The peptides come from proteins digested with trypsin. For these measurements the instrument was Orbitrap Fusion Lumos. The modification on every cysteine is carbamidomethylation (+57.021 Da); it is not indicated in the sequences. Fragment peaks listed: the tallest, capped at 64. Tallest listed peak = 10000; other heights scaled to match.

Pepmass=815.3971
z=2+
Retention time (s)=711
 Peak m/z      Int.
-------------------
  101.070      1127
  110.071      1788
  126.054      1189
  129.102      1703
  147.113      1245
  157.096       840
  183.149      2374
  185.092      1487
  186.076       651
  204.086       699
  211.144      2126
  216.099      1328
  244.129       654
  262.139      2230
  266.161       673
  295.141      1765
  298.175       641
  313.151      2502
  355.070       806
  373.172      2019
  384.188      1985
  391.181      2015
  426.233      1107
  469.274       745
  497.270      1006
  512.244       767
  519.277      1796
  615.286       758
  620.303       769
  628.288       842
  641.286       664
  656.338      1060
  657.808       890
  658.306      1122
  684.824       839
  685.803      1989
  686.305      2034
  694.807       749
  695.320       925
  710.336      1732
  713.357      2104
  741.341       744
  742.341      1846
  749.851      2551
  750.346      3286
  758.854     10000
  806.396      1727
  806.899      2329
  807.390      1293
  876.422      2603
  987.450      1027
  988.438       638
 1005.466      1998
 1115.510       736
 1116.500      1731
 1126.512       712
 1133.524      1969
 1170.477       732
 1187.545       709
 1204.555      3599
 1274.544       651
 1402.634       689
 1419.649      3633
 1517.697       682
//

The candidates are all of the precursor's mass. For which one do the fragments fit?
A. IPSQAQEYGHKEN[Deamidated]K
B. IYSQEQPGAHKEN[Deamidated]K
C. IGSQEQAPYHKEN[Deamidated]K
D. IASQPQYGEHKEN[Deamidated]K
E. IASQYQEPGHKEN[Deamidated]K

IPSQAQEYGHKEN[Deamidated]K, option A.

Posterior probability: 99%
Peak assignments:
- y13^2, 758.85
- y12, 1419.65
- y10, 1204.56
- y13-NH3^2, 750.35
- y7, 876.42
- y13-H2O^2, 749.85
- int(PSQ), 313.15
- a2, 183.15
- precursor-H2O^2 isotope, 806.90
- y2, 262.14
- b2, 211.14
- y6, 713.36
- y3-H2O, 373.17
- y3, 391.18
- y8, 1005.47
- int(PSQA), 384.19
- y9, 1133.52
- b13^2, 742.34
- y4, 519.28
- immonium H, 110.07
- int(PSQ-H2O), 295.14
- y12^2, 710.34
- y9-NH3, 1116.50
- precursor-H2O^2, 806.40
- y1-H2O, 129.10
- int(PS), 185.09
- int(SQ), 216.10
- y1, 147.11
- immonium Q, 101.07
- y11-NH3^2, 658.31
- b4, 426.23
- y5, 656.34
- y8-H2O, 987.45
- b5, 497.27
- y11-H2O^2, 657.81
- int(PS-CO), 157.10
- b12^2, 684.82
- b11^2, 620.30
- int(PSQAQ), 512.24
- a5, 469.27
- y9-H2O, 1115.51
- y10-NH3, 1187.55
- y12-NH3, 1402.63
- int(HK), 266.16
- int(PSQAQE), 641.29
- y2-H2O, 244.13
- b3, 298.18
- y8-NH3, 988.44